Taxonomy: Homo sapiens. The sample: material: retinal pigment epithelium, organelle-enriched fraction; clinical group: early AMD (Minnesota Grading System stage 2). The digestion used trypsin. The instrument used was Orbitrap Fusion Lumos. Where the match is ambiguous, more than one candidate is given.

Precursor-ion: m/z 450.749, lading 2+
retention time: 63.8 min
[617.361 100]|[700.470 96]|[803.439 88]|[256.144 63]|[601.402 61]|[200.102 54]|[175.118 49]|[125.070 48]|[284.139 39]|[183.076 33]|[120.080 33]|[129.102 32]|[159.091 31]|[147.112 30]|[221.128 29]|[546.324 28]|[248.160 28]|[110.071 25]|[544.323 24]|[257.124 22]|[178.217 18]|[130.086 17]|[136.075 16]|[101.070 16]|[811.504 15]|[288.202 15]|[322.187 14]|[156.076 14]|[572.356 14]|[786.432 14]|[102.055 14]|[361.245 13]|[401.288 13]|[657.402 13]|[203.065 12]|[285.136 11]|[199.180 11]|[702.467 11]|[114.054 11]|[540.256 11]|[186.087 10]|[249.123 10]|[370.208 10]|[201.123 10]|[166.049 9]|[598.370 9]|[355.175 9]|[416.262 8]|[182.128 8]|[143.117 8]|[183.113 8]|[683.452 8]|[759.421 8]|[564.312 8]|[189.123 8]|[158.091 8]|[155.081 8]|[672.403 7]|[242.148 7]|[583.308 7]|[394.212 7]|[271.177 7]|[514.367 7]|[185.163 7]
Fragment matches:
mz,ion
101.070,imm(Q)
129.102,y1-H2O
130.086,y1-NH3
147.112,y1
159.091,imm(W)
248.160,y2
256.144,a2
257.124,int(AGQ)
284.139,b2
355.175,b3
361.245,y3
370.208,int(AGQL)
540.256,b5
546.324,y5
617.361,y6
803.439,y7
Ranked matches:
1. PWAGQLTK [confident]
Calculated monoisotopic mass: 899.4865 Da; Share of listed intensity explained: 39%; Cleavages seen: 6 of 7; Protein: Pre-B-cell leukemia transcription factor-interacting protein 1 (PBXIP1, Q96AQ6); Termini: one end was not made by the enzyme